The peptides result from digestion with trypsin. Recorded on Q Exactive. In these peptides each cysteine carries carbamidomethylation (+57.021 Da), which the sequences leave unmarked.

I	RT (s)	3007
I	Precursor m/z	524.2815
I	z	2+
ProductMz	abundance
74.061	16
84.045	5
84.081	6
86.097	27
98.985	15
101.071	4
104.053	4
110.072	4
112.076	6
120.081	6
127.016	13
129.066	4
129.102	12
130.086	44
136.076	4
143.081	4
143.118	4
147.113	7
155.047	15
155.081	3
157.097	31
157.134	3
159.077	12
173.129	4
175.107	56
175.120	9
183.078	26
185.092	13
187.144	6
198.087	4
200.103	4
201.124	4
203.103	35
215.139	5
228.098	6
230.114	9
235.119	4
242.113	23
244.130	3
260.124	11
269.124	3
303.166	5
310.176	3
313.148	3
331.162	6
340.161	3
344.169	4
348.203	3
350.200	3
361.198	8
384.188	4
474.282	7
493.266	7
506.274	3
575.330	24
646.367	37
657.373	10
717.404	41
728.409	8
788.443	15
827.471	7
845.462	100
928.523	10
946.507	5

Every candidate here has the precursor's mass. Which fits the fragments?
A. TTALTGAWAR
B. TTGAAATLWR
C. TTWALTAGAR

B = TTGAAATLWR. The number of matched b and y ions is 4 for A, 12 for B and 4 for C.

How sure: firm, 99%
Marked peaks: y8 (845.46), a2 (175.11), y6 (717.40), y5 (646.37), b2 (203.10), immonium L/I (86.10), y4 (575.33), b3-H2O (242.11), a1 (74.06), y7 (788.44), b2-H2O (185.09), int(TG) (159.08), b3 (260.12), int(TGA) (230.11), y1 (175.12), y2 (361.20), y3 (474.28), b4 (331.16), int(TL-CO) (187.14), int(TL) (215.14), y9 (946.51), a4 (303.17), y2-NH3 (344.17), int(AA) (143.08), int(GAA) (200.10), int(GA-CO) (101.07), int(GA) (129.07), b5-H2O (384.19), b4-H2O (313.15), int(AAT) (244.13), y6-H2O++ (350.20)